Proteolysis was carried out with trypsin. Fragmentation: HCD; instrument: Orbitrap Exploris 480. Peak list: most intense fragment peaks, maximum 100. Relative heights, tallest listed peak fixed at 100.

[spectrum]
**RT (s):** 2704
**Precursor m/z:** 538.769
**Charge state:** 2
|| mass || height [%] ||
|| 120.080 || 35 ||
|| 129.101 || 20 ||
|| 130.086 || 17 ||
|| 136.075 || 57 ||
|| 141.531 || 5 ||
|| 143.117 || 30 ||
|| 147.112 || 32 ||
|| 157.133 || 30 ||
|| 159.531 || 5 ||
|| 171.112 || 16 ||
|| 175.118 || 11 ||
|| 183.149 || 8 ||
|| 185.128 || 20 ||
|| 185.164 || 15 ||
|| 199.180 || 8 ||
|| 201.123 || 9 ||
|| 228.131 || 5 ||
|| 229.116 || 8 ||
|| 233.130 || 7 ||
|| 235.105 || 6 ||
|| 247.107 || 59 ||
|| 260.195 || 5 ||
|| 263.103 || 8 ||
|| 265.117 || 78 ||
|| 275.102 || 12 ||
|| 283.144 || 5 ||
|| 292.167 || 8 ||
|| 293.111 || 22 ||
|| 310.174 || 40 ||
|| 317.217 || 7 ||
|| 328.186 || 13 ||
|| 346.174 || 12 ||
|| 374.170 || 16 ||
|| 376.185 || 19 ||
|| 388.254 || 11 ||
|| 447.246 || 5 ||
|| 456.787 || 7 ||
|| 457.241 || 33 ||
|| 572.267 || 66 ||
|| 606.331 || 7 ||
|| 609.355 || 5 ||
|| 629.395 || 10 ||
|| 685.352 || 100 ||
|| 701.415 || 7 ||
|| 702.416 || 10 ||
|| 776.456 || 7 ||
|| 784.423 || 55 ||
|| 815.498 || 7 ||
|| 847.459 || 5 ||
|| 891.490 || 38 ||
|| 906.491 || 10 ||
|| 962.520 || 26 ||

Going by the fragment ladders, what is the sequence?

Precursor neutral mass is 1075.523 Da (m/z 538.769, charge state 2+).

y ions in order from the C-terminus, measured from water plus a proton (19.018):
y1 147.112: +128.094 = K
y2 310.174: +163.062 = Y
y3 457.241: +147.067 = F
y4 572.267: +115.026 = D
y5 685.352: +113.085 = L/I
y6 784.423: +99.071 = V
Remaining mass between the last y ion and MH+: 292.11 = a gap that fits E + Y (order open)

Partial sequence: [292.11 Da]VLDFYK. L is written for L/I.

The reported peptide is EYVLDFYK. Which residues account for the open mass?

292.11 Da is EY, whose residues add up to 292.106.
Calculated mass 1075.523 Da; observed 1075.523 Da.

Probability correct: 99%
Assignments:
- 120.080: imm F
- 129.101: y1-H2O+
- 130.086: y1-NH3+
- 136.075: imm Y
- 147.112: y1+
- 201.123: internal LD-CO
- 229.116: internal LD
- 235.105: internal DF-CO
- 263.103: internal DF
- 265.117: a2+
- 275.102: b2-H2O+
- 293.111: b2+
- 310.174: y2+
- 328.186: internal VLD
- 374.170: b3-H2O+
- 376.185: internal LDF
- 457.241: y3+
- 572.267: y4+
- 685.352: y5+
- 784.423: y6+